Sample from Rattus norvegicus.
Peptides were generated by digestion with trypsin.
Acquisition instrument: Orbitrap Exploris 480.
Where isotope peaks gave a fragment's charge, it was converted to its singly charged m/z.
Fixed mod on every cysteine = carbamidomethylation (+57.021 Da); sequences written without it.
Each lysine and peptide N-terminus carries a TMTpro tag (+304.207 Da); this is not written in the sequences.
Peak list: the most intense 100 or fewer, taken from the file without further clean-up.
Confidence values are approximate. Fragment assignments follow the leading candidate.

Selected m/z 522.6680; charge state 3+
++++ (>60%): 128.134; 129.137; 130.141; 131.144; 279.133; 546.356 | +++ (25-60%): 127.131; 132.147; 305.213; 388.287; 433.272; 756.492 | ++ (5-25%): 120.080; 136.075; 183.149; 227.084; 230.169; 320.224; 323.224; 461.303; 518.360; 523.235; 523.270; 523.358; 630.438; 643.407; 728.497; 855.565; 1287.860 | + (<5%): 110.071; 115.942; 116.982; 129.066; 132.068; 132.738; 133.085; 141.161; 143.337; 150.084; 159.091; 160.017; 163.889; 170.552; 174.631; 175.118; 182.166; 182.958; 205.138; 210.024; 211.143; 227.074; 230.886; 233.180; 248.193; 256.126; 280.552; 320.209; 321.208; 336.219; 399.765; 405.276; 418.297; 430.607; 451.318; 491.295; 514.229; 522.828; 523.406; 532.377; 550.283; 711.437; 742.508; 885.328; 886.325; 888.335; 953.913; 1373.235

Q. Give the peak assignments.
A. 127.131 [tag reporter], 128.134 [tag reporter], 129.137 [tag reporter], 130.141 [tag reporter], 131.144 [tag reporter], 132.147 [tag reporter], 136.075 [immonium Y], 183.149 [int. LP-CO], 211.143 [int. LP], 279.133 [y2], 305.213 [tag ion], 405.276 [a1], 433.272 [b1], 518.360 [a2], 532.377 [int. VK], 546.356 [b2], 643.407 [b3], 711.437 [y3], 728.497 [a4], 742.508 [int. PLVK], 756.492 [b4], 855.565 [b5], 1287.860 [b6]

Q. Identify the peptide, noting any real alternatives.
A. QLPLVKPY - 98%